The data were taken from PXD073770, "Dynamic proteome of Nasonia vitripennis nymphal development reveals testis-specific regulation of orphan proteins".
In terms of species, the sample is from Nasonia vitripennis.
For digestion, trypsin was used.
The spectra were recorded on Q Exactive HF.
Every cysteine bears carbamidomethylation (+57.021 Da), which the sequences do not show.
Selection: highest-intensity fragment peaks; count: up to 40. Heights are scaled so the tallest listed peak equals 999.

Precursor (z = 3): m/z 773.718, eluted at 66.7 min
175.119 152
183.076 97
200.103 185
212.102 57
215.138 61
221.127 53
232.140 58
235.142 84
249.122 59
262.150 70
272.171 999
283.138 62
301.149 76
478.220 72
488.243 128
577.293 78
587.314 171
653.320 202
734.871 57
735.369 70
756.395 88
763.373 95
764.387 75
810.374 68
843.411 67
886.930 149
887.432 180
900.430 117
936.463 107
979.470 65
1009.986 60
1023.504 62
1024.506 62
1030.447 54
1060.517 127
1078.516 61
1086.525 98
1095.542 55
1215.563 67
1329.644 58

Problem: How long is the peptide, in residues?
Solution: 20 residues.

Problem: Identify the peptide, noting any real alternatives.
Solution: AQTFVSTQQLESVHWVSESR
ID confidence: 0.99

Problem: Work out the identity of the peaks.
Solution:
* 200.103 = b2+
* 887.432 = y15++ isotope
* 175.119 = y1+
* 886.930 = y15++
* 1060.517 = y18++
* 900.430 = y7+
* 936.463 = y16++
* 1086.525 = y9+
* 183.076 = b2-NH3+
* 763.373 = y6+
* 577.293 = y5+
* 301.149 = b3+
* 478.220 = y4+
* 262.150 = y2+
* 735.369 = b7+
* 1215.563 = y10+
* 843.411 = y14++
* 283.138 = b3-H2O+
* 1009.986 = y17++

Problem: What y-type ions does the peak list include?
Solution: y1, y2, y4, y5, y6, y7, y9, y10, y14, y15, y16, y17 and y18.